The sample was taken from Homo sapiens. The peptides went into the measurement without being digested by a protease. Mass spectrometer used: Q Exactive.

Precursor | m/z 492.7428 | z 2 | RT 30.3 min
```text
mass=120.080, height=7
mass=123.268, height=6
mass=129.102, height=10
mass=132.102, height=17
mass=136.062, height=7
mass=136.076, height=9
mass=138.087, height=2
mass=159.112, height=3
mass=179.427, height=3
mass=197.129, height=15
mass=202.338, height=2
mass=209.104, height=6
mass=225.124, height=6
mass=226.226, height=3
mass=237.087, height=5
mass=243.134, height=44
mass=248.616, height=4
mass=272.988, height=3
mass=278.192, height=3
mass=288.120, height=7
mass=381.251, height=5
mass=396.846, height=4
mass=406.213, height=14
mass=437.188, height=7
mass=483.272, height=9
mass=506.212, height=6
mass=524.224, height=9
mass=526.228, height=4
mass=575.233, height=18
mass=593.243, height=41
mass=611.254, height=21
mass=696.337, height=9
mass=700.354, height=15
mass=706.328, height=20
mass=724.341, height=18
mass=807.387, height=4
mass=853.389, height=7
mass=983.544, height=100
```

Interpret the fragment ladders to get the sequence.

Precursor m/z = 492.7428, charge = 2+, neutral mass = 983.471 Da.

b ladder from the N-terminus, baseline proton = 1.007:
b2 209.104: +208.097 = tentatively A + H, order unknown
b4 437.188: +228.084 = tentatively M + P, or N + N, order unknown
b5 524.224: +87.036 = S
b6 611.254: +87.030 = S
b7 724.341: +113.087 = L/I
b8 853.389: +129.048 = E
Gap between the last b ion and the whole peptide (MH+, less water): 113.08 = L/I

Result: (208.097 Da)(228.084 Da)SSLEL, incomplete where a mass is shown. Mass does not tell L from I, so L stands for either.

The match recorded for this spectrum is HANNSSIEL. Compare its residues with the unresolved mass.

208.097: HA, 208.096 by calculation
228.084: NN, 228.086 by calculation
Calculated mass 983.467 Da; observed 983.471 Da.

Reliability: 0.99
Peak identities: 132.102 = y1, 209.104 = b2, 437.188 = b4, 524.224 = b5, 611.254 = b6, 724.341 = b7, 853.389 = b8, 243.134 = y2-H2O, 506.212 = b5-H2O, 593.243 = b6-H2O, 706.328 = b7-H2O